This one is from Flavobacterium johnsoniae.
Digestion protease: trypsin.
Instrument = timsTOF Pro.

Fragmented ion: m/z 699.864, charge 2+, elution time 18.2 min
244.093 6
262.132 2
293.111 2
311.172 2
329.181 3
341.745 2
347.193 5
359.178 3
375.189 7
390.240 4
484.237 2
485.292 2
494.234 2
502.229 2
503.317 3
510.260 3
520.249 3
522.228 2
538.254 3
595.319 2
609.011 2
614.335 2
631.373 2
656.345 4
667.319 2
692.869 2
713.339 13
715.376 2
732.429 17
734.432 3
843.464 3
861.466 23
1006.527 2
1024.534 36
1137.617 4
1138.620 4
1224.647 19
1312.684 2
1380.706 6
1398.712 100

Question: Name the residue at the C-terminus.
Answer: K, that is, lysine.

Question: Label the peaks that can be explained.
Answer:
- 244.093: b3-H2O
- 347.193: a4
- 375.189: b4
- 390.240: y3
- 503.317: y4
- 510.260: a5
- 520.249: b5-H2O
- 538.254: b5
- 631.373: y5
- 656.345: y11(2+)
- 732.429: y6
- 843.464: y7-H2O
- 861.466: y7
- 1006.527: y8-H2O
- 1024.534: y8
- 1137.617: y9
- 1138.620: y9 iso1
- 1224.647: y10
- 1398.712: precursor

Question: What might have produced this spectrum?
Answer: SSSLYETQIKDK 0.99